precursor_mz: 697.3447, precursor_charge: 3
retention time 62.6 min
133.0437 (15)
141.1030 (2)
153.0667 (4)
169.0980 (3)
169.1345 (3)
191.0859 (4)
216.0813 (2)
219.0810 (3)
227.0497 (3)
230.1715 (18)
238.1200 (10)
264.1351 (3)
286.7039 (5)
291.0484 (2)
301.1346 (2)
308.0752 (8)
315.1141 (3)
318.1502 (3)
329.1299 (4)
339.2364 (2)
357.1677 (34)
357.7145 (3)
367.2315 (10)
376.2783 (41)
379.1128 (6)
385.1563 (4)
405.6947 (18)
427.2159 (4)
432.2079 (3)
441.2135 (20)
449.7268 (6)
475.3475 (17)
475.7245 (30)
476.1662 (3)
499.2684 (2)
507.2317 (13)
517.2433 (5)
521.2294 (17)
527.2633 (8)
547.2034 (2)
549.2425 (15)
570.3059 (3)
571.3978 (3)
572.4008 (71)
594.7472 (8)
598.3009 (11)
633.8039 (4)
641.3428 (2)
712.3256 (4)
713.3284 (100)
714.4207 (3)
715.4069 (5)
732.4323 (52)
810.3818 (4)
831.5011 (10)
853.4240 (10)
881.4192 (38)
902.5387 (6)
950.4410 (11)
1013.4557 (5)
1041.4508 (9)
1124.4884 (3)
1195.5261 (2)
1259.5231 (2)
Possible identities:
* (+229.16)-HC(+57.02)ADPAC(+57.02)M(+15.99)AVC(+57.02)PVK(+229.16), very strong, 99%
Mods: a TMT 6/10/11-plex tag on the N-terminus, carbamidomethylation on C2, carbamidomethylation on C7, oxidation on M8, carbamidomethylation on C11 and a TMT 6/10/11-plex tag on K14; Bond coverage: 13 of 13; Source protein: 4Fe-4S ferredoxin iron-sulfur binding domain protein (Dhaf_3360, B8G2M8); Location: 103-116; Peptide ends: one end was not made by the enzyme; Residues the ladder does not order: none
Assignments:
m/z 133.0437: imm C(cam)
m/z 141.1030: int. PA-CO
m/z 169.0980: int. PA
m/z 191.0859: int. M(+15.99)A-CO
m/z 219.0810: int. M(+15.99)A
m/z 230.1715: tag ion
m/z 264.1351: b2²⁺
m/z 286.7039: y3²⁺
m/z 308.0752: int. C(+57.02)M(+15.99)
m/z 318.1502: int. M(+15.99)AV
m/z 329.1299: int. PAC(+57.02)
m/z 339.2364: a1
m/z 357.1677: b4²⁺
m/z 367.2315: b1
m/z 376.2783: y1
m/z 379.1128: int. AC(+57.02)M(+15.99)
m/z 405.6947: b5²⁺
m/z 432.2079: b6-H2O²⁺
m/z 441.2135: b6²⁺
m/z 475.3475: y2
m/z 476.1662: int. PAC(+57.02)M(+15.99)
m/z 499.2684: a2
m/z 521.2294: b7²⁺
m/z 527.2633: b2
m/z 547.2034: int. PAC(+57.02)M(+15.99)A
m/z 570.3059: a3
m/z 572.4008: y3
m/z 594.7472: b8²⁺
m/z 598.3009: b3
m/z 713.3284: b4
m/z 714.4207: y4-H2O
m/z 715.4069: y4-NH3
m/z 732.4323: y4
m/z 810.3818: b5
m/z 831.5011: y5
m/z 853.4240: a6
m/z 881.4192: b6
m/z 902.5387: y6
m/z 1013.4557: a7
m/z 1041.4508: b7
m/z 1124.4884: b8-CH4SO
m/z 1195.5261: b9-CH4SO
m/z 1259.5231: b9

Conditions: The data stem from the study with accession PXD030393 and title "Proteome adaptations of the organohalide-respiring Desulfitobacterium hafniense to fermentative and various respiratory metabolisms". The sample comes from Desulfitobacterium hafniense DCB-2. Cell pellets sonicated, SDS-solubilised, FASP digestion with Lys-C/trypsin, TMT10plex labelling, pooled, OFF-Gel fractionation into 12 fractions; nano RP C18 LC on Orbitrap Fusion Lumos, top-speed DDA with HCD. Sample conditions: strain: DCB-2; material: cells; extract: OFF-Gel peptide fraction; fraction: 09. Protease used: trypsin. For these measurements the instrument was Orbitrap Fusion Lumos and fragmentation was done by HCD.